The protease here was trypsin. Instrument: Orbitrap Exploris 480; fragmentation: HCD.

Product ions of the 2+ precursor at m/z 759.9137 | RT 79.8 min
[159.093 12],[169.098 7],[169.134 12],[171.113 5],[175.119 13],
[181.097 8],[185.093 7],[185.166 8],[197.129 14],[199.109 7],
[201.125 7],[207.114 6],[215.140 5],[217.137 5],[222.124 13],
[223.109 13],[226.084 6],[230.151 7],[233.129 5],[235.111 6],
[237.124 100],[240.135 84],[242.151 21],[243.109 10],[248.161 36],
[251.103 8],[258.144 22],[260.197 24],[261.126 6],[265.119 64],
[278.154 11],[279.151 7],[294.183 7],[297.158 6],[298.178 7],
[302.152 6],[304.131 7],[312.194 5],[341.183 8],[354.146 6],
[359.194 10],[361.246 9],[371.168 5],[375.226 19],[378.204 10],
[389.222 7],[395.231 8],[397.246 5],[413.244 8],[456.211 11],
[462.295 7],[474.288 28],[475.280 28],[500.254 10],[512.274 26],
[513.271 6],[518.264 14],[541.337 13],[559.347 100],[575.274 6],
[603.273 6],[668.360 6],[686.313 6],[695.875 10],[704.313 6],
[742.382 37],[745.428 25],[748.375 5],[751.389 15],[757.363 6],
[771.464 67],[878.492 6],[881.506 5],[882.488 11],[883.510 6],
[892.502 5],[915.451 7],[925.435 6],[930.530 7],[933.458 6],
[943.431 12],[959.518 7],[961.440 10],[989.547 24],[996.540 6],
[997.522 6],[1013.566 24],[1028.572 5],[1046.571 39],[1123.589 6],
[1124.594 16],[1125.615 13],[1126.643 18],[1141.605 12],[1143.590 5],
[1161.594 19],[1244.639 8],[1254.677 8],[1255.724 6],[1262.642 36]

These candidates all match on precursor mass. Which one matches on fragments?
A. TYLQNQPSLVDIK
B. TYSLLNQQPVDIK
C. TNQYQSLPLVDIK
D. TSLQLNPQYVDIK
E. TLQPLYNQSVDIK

A

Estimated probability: 0.99
Assigned peaks:
- a2, 237.124
- y2, 260.197
- b2, 265.119
- int(PSL), 298.178
- int(QNQ), 371.168
- y3, 375.226
- b3, 378.204
- int(PSLV), 397.246
- y4, 474.288
- int(PSLVD), 512.274
- b5-NH3, 603.273
- y7, 771.464
- y8-H2O, 881.506
- y8-NH3, 882.488
- y9-NH3, 996.540
- y9, 1013.566
- y10-NH3, 1124.594